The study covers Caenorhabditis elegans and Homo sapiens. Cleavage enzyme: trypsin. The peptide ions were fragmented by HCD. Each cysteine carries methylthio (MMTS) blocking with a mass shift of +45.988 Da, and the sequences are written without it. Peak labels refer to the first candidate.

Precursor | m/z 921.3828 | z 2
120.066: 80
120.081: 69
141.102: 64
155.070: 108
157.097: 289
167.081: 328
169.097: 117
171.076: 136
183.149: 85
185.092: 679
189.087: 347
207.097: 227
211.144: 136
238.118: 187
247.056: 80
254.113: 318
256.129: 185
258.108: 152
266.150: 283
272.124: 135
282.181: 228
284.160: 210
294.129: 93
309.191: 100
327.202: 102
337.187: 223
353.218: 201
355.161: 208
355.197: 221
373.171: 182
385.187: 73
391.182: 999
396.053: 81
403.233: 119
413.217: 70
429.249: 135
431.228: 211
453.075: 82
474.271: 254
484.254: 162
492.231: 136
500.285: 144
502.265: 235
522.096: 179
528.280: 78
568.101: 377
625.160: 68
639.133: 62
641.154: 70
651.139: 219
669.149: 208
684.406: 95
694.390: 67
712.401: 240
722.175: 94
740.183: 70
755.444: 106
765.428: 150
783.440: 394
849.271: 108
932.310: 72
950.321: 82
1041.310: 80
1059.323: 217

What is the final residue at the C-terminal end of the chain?
T (threonine).

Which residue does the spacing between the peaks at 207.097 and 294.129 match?
The interval measures 87.032 and matches serine (S), residue mass 87.032.

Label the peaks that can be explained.
y1 120.066
y2 207.097
y3 294.129
y4 391.182
y5 492.231
y10 1059.323
b2 169.097
b3 256.129
b4 355.197
b5 502.265
b7 712.401
b8 783.440
y2-H2O 189.087
y4-H2O 373.171
y10-H2O 1041.310
b3-H2O 238.118
b4-H2O 337.187
b5-H2O 484.254
b7-H2O 694.390
b8-H2O 765.428
a2 141.102
a4 327.202
a5 474.271
a7 684.406
a8 755.444
internal-PS-CO 157.097
internal-PS-H2O 167.081
internal-PL-CO 183.149
internal-PS 185.092
internal-PL 211.144
internal-PC 247.056
internal-PSS-H2O 254.113
internal-PSV-H2O 266.150
internal-PSS 272.124
internal-PLA 282.181
internal-PSV 284.160
internal-PCC 396.053
internal-FPLA 429.249
internal-PSVF 431.228
internal-PCCG 453.075
internal-PSVFP 528.280
internal-PCCGD 568.101
internal-PCCGDT 669.149
F immonium 120.081

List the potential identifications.
APSVFPLAPCCGDTPSST
Assignment confidence: 99%
Other candidates: n/a

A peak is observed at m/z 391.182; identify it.
m/z: 391.182 | Ion: y4 | Description: the last 4 residues (PSST), charge 1+